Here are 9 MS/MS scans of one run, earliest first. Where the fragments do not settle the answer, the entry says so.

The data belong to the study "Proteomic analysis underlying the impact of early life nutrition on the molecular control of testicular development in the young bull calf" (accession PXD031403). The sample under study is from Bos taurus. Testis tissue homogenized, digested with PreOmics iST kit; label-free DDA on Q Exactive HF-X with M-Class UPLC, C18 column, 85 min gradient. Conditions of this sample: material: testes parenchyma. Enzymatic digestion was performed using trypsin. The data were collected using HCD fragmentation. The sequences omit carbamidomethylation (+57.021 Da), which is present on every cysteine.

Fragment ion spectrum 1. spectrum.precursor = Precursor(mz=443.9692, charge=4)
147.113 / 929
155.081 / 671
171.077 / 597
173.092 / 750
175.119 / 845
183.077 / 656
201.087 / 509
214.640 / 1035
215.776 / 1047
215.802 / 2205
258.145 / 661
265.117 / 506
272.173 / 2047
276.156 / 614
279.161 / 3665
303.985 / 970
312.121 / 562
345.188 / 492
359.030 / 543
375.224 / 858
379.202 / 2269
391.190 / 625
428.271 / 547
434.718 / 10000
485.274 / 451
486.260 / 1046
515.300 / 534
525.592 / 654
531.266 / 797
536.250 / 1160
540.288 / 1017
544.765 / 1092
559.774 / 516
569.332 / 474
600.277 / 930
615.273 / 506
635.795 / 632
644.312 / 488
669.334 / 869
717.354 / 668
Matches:
  YEEHVREQQAQVEK (confidence 90%)
Calculated monoisotopic mass: 1771.8489 Da
Cleavages seen: 6 of 13
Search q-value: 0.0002
Peaks accounted for: 147.113 = y1 | 258.145 = y2-H2O | 265.117 = a2 | 276.156 = y2 | 375.224 = y3 | 485.274 = y4-H2O | 486.260 = y4-NH3 | 536.250 = b8²⁺ | 600.277 = b9²⁺ | 635.795 = b10²⁺

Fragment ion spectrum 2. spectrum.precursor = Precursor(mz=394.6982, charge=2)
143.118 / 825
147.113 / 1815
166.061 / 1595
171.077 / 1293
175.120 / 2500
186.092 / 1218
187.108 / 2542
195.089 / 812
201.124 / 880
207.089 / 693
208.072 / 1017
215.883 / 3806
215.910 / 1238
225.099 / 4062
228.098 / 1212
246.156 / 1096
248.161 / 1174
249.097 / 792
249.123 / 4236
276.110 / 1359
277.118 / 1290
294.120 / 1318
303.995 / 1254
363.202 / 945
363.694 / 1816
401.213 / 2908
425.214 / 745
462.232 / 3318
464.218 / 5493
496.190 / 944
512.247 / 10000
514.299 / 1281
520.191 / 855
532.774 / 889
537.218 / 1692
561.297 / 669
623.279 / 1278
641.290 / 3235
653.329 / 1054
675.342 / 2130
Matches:
  [+42.0106]-AGGVSEAR (confidence 99%)
Calculated monoisotopic mass: 787.3824 Da
Cleavages seen: 6 of 7
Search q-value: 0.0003
Peaks accounted for: 171.077 = b2 | 175.120 = y1 | 228.098 = b3 | 246.156 = y2 | 462.232 = y4 | 561.297 = y5 | 675.342 = y7

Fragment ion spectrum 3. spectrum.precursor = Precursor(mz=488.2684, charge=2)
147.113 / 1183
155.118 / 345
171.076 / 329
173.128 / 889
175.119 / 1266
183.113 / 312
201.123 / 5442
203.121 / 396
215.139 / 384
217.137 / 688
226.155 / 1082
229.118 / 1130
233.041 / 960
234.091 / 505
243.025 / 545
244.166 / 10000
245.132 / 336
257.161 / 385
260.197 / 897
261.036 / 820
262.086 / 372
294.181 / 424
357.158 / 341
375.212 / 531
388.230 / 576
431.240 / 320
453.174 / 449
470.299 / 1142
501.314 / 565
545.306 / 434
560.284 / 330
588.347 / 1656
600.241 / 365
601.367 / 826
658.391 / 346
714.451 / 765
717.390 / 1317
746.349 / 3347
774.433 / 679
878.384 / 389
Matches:
  CTLLAAQAK (confidence 90%)
Calculated monoisotopic mass: 974.5219 Da
Cleavages seen: 3 of 8
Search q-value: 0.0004
Peaks accounted for: 147.113 = y1 | 201.123 = y2-NH3 | 234.091 = a2 | 262.086 = b2 | 357.158 = b3-H2O | 601.367 = y6 | 714.451 = y7

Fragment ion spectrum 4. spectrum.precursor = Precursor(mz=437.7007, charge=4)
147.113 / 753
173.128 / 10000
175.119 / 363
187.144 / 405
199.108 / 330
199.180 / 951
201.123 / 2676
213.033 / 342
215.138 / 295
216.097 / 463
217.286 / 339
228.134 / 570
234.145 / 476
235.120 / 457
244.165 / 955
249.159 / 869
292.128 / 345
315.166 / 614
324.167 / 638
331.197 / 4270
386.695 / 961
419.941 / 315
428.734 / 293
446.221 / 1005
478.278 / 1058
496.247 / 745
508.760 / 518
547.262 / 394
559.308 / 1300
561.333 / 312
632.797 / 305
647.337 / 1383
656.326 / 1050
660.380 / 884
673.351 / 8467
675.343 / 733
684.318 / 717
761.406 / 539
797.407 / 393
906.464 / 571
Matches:
  APEDADSAGHLHWEGR (confidence 90%)
Calculated monoisotopic mass: 1746.7710 Da
Cleavages seen: 7 of 15
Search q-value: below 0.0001
Peaks accounted for: 175.119 = y1 | 419.941 = y15⁴⁺ | 496.247 = y8²⁺ | 547.262 = y4 | 632.797 = y11²⁺ | 684.318 = y5 | 797.407 = y6
Probably mixed in: SLNLDPSK/2 at m/z 437.24, with 147.113 = y1 | 201.123 = b2 | 234.145 = y2 | 315.166 = b3 | 331.197 = y3 | 559.308 = y5 | 673.351 = y6

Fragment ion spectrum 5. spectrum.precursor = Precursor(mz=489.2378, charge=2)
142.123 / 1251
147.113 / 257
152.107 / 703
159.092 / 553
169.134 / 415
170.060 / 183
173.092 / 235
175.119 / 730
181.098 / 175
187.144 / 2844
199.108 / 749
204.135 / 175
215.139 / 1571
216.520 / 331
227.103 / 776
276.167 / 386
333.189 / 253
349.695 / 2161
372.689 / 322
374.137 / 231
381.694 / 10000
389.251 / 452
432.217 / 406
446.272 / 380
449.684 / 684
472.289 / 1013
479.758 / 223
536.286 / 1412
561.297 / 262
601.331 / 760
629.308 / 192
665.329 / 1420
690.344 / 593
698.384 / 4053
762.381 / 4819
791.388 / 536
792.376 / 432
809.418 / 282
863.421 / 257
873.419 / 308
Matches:
  WTEDLGTR (confidence 90%)
Calculated monoisotopic mass: 976.4614 Da
Cleavages seen: 7 of 7
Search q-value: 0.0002
Peaks accounted for: 159.092 = immonium W | 175.119 = y1 | 276.167 = y2 | 333.189 = y3 | 446.272 = y4 | 561.297 = y5 | 690.344 = y6 | 791.388 = y7
Probably mixed in: LTPEM[+15.9949]LTR/2 at m/z 488.76, with 215.139 = b2 | 389.251 = y3 | 536.286 = y4 | 665.329 = y5 | 762.381 = y6

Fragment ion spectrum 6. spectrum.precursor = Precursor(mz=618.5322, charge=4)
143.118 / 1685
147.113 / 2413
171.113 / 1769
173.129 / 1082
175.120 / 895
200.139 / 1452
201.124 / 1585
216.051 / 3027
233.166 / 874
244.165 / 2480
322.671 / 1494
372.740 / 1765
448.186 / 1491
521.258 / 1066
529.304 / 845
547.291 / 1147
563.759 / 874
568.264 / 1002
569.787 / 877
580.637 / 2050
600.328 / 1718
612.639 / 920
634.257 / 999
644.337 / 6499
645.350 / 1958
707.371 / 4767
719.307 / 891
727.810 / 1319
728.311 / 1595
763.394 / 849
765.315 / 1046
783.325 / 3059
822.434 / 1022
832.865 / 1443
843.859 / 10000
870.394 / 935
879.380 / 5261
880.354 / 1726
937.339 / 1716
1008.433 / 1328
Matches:
  TREEECHFYAGGQVYPGEVSR (confidence 90%)
Calculated monoisotopic mass: 2470.0972 Da
Cleavages seen: 6 of 20
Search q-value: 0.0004
Peaks accounted for: 175.120 = y1 | 322.671 = y6²⁺ | 547.291 = y5 | 644.337 = y6 | 719.307 = b12²⁺ | 783.325 = b13²⁺ | 832.865 = b14²⁺

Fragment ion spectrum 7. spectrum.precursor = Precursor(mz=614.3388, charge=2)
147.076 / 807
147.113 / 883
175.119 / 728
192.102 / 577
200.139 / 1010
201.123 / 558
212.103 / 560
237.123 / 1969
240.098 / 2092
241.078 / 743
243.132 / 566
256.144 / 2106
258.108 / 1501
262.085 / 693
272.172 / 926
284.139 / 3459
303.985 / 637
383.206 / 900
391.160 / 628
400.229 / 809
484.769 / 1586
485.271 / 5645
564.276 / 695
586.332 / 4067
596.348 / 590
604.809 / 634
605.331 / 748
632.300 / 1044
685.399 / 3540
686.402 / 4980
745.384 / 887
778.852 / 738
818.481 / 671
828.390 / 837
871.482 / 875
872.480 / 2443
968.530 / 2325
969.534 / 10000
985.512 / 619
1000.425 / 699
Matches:
  QALAVLAEQER (confidence 75%)
  another sequence or form (confidence 25%)
Peaks accounted for: 175.119 = y1 | 605.331 = precursor-H2O²⁺ | 632.300 = y5 | 745.384 = y6

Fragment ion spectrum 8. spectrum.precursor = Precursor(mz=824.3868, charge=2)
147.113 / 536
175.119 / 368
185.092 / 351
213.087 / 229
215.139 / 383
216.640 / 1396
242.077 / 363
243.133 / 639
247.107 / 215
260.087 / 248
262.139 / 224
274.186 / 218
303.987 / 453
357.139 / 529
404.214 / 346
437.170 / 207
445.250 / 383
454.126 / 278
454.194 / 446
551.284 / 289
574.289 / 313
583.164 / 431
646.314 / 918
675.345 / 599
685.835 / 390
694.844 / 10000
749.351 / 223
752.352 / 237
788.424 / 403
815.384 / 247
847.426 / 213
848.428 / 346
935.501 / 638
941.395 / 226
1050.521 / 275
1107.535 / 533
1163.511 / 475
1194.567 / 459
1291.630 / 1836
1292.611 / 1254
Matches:
  ELIEGNQDDSSWVR (confidence 90%)
Calculated monoisotopic mass: 1646.7536 Da
Cleavages seen: 5 of 13
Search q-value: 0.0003
Peaks accounted for: 175.119 = y1 | 215.139 = a2 | 243.133 = b2 | 274.186 = y2 | 749.351 = y6 | 815.384 = precursor-H2O²⁺ | 1163.511 = y10

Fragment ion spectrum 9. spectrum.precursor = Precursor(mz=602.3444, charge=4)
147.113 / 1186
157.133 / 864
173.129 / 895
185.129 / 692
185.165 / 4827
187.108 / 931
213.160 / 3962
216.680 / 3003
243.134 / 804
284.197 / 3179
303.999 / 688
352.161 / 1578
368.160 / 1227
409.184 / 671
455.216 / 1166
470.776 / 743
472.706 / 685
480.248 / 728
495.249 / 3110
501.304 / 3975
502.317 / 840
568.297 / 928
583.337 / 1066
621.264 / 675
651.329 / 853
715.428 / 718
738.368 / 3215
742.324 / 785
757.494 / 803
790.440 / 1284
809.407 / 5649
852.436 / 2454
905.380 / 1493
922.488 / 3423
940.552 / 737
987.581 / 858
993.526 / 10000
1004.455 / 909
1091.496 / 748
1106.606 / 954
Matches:
  ETLELLKPIGKEDPQTLPSLGK (confidence 60%)
  another sequence or form (confidence 40%)
Peaks accounted for: 147.113 = y1 | 187.108 = y2-NH3 | 455.216 = b4-H2O | 470.776 = y9²⁺ | 501.304 = y5 | 568.297 = b5-H2O | 790.440 = y15²⁺ | 940.552 = y9
Probably mixed in: VLALASFEVEK/2 at m/z 603.34, with 213.160 = b2 | 284.197 = b3 | 738.368 = y6 | 809.407 = y7 | 922.488 = y8 | 993.526 = y9 | 1106.606 = y10